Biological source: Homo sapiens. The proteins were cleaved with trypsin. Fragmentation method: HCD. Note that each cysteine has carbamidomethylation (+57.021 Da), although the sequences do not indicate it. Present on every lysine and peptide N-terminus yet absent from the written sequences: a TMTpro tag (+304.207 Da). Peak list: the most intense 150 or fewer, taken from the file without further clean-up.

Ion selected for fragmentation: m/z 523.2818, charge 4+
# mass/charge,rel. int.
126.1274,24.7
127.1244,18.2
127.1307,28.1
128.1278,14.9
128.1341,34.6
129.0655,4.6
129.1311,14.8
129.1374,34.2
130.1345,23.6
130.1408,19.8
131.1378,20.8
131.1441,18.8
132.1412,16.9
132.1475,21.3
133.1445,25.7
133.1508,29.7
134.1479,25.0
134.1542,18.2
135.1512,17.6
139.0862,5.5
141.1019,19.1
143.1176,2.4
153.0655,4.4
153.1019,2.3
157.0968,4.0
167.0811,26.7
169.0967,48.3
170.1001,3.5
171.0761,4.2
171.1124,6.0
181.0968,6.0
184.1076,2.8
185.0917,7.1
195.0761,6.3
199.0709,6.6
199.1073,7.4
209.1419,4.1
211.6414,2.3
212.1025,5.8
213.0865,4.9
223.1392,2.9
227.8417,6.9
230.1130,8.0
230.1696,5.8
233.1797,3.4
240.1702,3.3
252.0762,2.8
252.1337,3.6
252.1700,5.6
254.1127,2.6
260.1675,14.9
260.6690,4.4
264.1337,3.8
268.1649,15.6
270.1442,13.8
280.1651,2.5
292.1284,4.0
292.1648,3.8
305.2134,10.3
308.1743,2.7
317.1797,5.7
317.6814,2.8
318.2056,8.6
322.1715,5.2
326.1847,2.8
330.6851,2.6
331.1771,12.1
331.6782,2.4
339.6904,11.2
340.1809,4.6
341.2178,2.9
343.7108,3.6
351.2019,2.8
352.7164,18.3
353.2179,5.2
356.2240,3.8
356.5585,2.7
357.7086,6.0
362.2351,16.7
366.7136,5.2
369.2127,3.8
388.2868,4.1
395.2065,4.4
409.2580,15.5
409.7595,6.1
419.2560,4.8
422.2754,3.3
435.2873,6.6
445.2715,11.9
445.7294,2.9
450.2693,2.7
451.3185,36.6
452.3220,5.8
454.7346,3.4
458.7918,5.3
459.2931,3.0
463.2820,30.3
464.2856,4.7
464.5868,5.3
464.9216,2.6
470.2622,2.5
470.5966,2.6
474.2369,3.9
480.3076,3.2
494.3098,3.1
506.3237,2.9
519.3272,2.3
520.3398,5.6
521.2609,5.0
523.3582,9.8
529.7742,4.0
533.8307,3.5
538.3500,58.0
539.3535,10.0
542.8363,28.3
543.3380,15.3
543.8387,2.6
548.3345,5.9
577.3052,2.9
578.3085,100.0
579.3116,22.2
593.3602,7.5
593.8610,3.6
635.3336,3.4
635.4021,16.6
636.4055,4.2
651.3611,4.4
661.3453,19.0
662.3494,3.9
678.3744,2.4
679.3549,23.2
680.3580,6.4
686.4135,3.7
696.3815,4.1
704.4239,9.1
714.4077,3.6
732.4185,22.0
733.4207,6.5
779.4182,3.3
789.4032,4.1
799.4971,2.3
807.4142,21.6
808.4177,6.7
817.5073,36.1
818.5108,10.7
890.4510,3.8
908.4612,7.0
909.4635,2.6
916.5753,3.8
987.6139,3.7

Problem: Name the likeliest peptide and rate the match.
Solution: GTDTQTPAVLS(ph)PSK
Posterior probability: 99%

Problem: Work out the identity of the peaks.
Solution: 578.3085 b3+, 538.3500 y2+, 169.0967 internal-PA, 451.3185 y1+, 817.5073 y5-H3PO4+, 128.1341 reporter, 129.1374 reporter, 463.2820 b2+, 133.1508 reporter, 542.8363 y8-H3PO4++, 127.1307 reporter, 167.0811 internal-PS-H2O, 133.1445 reporter, 134.1479 reporter, 126.1274 reporter, 130.1345 reporter, 679.3549 b4+, 579.3116 b3+ isotope, 807.4142 b5+, 132.1475 reporter, 131.1378 reporter, 130.1408 reporter, 141.1019 internal-PA-CO, 661.3453 b4-H2O+, 131.1441 reporter, 352.7164 y4-H3PO4++, 127.1244 reporter, 134.1542 reporter, 135.1512 reporter, 132.1412 reporter, 362.2351 b1+, 635.4021 y3+, 268.1649 internal-PAV, 409.2580 y5-H3PO4++, 543.3380 y8-H3PO4++ isotope, 128.1278 reporter, 129.1311 reporter, 270.1442 internal-TPA, 445.2715 b2-H2O+, 818.5108 y5-H3PO4+ isotope, 305.2134 intact tag, 539.3535 y2+ isotope, 704.4239 y4-H3PO4+, 318.2056 y3++, 230.1130 internal-TQ, 593.3602 y9-H3PO4++, 199.1073 internal-TP, 185.0917 internal-PS, 908.4612 b6+, 808.4177 b5+ isotope, 435.2873 a2+, 680.3580 b4+ isotope, 409.7595 y5-H3PO4++ isotope, 171.1124 internal-AV, 181.0968 internal-TP-H2O, 212.1025 internal-TQ-H2O, 452.3220 y1+ isotope, 520.3398 y2-H2O+, 458.7918 y6-H3PO4++, 353.2179 y4-H3PO4++ isotope, 464.2856 b2+ isotope, 651.3611 a4+, 636.4055 y3+ isotope, 789.4032 b5-H2O+, 157.0968 internal-PS-CO, 662.3494 b4-H2O+ isotope, 369.2127 internal-TPAV, 890.4510 b6-H2O+, 916.5753 y6-H3PO4+, 987.6139 y7-H3PO4+, 252.1337 internal-TPA-H2O, 593.8610 y9-H3PO4++ isotope, 170.1001 internal-PA isotope, 779.4182 a5+, 494.3098 y7-H3PO4++, 459.2931 y6-H3PO4++ isotope, 543.8387 y8-H3PO4++ 2nd isotope, 909.4635 b6+ isotope, 143.1176 internal-AV-CO

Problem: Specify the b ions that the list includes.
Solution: b1, b2, b3, b4, b5 and b6.

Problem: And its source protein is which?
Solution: 28S rRNA (cytosine(4447)-C(5))-methyltransferase (NOP2, P46087), residues 722 to 735.